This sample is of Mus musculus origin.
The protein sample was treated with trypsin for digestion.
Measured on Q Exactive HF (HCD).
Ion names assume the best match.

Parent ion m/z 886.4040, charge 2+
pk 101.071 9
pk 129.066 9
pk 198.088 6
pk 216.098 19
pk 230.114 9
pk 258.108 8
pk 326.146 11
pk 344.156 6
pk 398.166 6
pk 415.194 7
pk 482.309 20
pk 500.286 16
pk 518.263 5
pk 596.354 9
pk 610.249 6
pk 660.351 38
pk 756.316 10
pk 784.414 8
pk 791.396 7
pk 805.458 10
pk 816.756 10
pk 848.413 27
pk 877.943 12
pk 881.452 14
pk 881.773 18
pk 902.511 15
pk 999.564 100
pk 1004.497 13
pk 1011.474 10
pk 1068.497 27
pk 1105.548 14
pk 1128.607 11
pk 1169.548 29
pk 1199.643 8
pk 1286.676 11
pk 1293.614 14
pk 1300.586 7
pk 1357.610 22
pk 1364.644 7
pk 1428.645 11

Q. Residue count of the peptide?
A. Length: 17 residues.

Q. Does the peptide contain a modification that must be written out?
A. Yes, as follows: oxidation on M17.

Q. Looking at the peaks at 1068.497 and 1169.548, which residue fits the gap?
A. The interval measures 101.051 and matches threonine (T), residue mass 101.048.

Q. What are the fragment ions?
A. 660.351 = y5; 791.396 = y6 +M; 848.413 = y7 +G; 1011.474 = y8 +Y; 1068.497 = y9 +G; 1169.548 = y10 +T; 1300.586 = y11 +M; 1357.610 = y12 +G; 1428.645 = y13 +A; 129.066 = b2 +GA; 216.098 = b3 +S; 344.156 = b4 +Q; 415.194 = b5 +A; 596.354 = y5-CH4SO; 784.414 = y7-CH4SO; 1004.497 = y9-CH4SO; 1105.548 = y10-CH4SO; 1293.614 = y12-CH4SO; 1364.644 = y13-CH4SO; 198.088 = b3-H2O; 326.146 = b4-H2O; 398.166 = b5-NH3; 101.071 = a2

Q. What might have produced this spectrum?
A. GASQAGMTGYGMPRQIM(ox)
P(correct): 95%
Apparently also in the isolation window: QETQSAEPPPPEPPRI/2 at m/z 886.95, with 258.108 = b2; 482.309 = y4; 805.458 = y7; 902.511 = y8; 999.564 = y9; 1128.607 = y10; 1199.643 = y11; 1286.676 = y12